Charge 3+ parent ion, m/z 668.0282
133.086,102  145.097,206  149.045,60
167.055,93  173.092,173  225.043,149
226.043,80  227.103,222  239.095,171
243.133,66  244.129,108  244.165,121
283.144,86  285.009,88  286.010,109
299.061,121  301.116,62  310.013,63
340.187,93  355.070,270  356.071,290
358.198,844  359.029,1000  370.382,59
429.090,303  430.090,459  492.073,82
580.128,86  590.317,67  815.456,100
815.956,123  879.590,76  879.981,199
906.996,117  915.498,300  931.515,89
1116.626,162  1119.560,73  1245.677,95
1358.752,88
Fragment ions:
* 915.50 = y18²⁺
* 145.10 = a2
* 879.98 = y17²⁺
* 173.09 = b2
* 1116.63 = y11
* 815.96 = y16²⁺ isotope
* 244.17 = y2
* 244.13 = b3
* 815.46 = y16²⁺
* 1245.68 = y12
* 931.52 = y9
* 1358.75 = y13
* 590.32 = y6
Best match: TAAESAILEGKEIVSSATPK
Certainty: fairly confident, 90%
Lower-ranked matches: -
Modified residues: none
Formula: C86H148N22O32
Bond coverage: 9 of 19
Measured neutral mass: 2001.063 Da
Stretches of unproven order: T1-A2, S5-I7, G10-K11, E12-V14, S15-T18, P19-K20

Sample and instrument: The peptides come from proteins digested with trypsin.